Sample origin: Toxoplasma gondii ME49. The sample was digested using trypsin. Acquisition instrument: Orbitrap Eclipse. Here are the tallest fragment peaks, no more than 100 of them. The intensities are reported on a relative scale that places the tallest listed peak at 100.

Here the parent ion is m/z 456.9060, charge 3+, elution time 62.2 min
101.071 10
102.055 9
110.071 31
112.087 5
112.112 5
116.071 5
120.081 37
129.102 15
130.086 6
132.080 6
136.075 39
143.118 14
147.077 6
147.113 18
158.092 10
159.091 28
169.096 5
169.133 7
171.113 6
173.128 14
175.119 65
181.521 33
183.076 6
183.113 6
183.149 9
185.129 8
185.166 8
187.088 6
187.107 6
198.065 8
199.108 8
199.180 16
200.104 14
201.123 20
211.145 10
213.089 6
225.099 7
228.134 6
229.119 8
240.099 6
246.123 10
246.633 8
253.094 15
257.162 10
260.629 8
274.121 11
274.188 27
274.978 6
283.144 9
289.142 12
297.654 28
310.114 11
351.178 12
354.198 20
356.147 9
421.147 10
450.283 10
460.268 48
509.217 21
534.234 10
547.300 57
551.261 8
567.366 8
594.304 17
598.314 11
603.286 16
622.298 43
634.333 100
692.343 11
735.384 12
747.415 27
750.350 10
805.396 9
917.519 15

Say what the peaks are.
175.119 = y1 +R | 274.188 = y2 +V | 460.268 = y3 +W | 547.300 = y4 +S | 634.333 = y5 +S | 747.415 = y6 +L | 917.519 = y8 +GL | 200.104 = b2 +AQ | 509.217 = b5 +DHG | 622.298 = b6 +L | 735.384 = b7 +L | 158.092 = y1-NH3 | 257.162 = y2-NH3 | 183.076 = b2-NH3 | 805.396 = b8-NH3 | 594.304 = a6 | 143.118 = int. GL-CO | 171.113 = int. GL | 173.128 = int. LS-CO | 183.113 = int. LS-H2O | 201.123 = int. LS | 225.099 = int. DH-CO | 246.123 = int. SW-CO | 253.094 = int. DH | 274.121 = int. SW | 310.114 = int. DHG | 101.071 = imm(Q) | 110.071 = imm(H) | 112.087 = imm(R-NH3) | 159.091 = imm(W)

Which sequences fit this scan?
AQDHGLLSSWVR, 0.99

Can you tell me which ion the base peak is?
You are looking at y5 at m/z 634.333, which corresponds to the last 5 residues (SSWVR), charge 1+.

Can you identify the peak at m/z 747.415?
The ion observed at m/z 747.415 is y6. It represents the last 6 residues (LSSWVR), charge 1+.

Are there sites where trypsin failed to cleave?
Missed sites: 0.

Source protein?
Plasma-membrane choline transporter (TGME49_212990, S8F8V6), residues 524 to 535.